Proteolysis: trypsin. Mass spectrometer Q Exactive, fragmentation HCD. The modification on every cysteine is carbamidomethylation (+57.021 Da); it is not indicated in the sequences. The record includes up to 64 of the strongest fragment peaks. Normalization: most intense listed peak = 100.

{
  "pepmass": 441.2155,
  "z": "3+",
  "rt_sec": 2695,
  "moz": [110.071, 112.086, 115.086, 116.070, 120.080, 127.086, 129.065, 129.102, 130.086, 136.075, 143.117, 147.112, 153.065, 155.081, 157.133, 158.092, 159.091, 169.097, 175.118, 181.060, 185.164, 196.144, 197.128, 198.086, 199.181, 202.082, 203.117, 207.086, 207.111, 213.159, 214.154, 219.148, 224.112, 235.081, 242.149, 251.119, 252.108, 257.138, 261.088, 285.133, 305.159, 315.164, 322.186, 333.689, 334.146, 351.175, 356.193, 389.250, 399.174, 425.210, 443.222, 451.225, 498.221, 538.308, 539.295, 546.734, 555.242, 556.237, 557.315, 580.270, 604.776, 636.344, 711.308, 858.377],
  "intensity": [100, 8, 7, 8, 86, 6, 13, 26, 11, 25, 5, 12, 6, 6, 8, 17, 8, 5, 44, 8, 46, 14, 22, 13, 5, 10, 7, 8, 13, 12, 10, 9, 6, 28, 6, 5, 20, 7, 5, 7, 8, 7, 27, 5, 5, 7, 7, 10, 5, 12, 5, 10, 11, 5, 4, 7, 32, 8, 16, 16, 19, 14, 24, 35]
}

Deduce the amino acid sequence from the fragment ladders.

Precursor m/z 441.2155, charge 3+, neutral mass 1320.625 Da.

Series: y; read from: C-terminus; start: water plus a proton (19.018):
y1 175.118: +156.100 = R
y2 322.186: +147.068 = F
y3 451.225: +129.039 = E
y4 580.270: +129.045 = E
y5 711.308: +131.038 = M
y6 858.377: +147.069 = F
Whole peptide (MH+) minus the last y ion: 463.25 = a gap, left open

Combined: [gap 463.25]FMEEFR. These steps give only the mass of each gap.

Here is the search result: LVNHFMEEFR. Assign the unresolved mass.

463.25: LVNH, 463.254 by calculation
Peptide mass: 1320.628 Da (calculated).

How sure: 0.99
Annotated peaks:
mz,ion
110.071,Imm-H
112.086,Imm-R-NH3
120.080,Imm-F
158.092,y1-NH3
175.118,y1
185.164,a2
213.159,b2
224.112,internal NH-CO
252.108,internal NH
257.138,internal HF-CO
261.088,internal ME
285.133,internal HF
305.159,y2-NH3
322.186,y2
351.175,internal VNH
399.174,internal NHF
451.225,y3
498.221,y7 2+
546.734,y8-NH3 2+
555.242,y8 2+
580.270,y4
604.776,y9 2+
711.308,y5
858.377,y6